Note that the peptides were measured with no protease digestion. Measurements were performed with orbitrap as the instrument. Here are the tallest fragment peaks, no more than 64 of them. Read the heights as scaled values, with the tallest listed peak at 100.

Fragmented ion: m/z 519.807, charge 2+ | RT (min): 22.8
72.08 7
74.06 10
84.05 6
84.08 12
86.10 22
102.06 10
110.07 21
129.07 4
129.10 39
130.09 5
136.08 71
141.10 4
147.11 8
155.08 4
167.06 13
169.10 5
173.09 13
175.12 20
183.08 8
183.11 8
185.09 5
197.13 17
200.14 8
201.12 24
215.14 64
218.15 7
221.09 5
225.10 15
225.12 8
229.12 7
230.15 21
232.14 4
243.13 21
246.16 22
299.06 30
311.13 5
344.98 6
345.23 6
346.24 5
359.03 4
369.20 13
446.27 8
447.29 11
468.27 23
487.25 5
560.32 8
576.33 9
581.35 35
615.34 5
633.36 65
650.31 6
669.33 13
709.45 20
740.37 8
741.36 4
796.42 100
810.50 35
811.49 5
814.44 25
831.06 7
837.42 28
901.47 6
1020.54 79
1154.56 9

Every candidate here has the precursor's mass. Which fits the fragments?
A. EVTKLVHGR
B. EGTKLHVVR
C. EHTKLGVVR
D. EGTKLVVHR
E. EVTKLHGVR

A, EVTKLVHGR. For the b and y ions, the match counts are 8 for A, 1 for B, 1 for C, 1 for D and 6 for E.

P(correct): 99%
Labelled peaks:
m/z 72.08: imm(V)
m/z 74.06: imm(T)
m/z 84.05: imm(E-H2O)
m/z 84.08: imm(K-NH3)
m/z 86.10: imm(L/I)
m/z 102.06: a1
m/z 110.07: imm(H)
m/z 175.12: y1
m/z 201.12: a2
m/z 229.12: b2
m/z 232.14: y2
m/z 369.20: y3
m/z 446.27: y8-H2O++
m/z 468.27: y4
m/z 581.35: y5
m/z 709.45: y6
m/z 810.50: y7
Likely also present: ELYGETKAK, 2+, precursor 519.78. Ions: y1 147.11, y2 218.15, b2 243.13, y3 346.24, y4 447.29, y5 576.33, y6 633.36, y7 796.42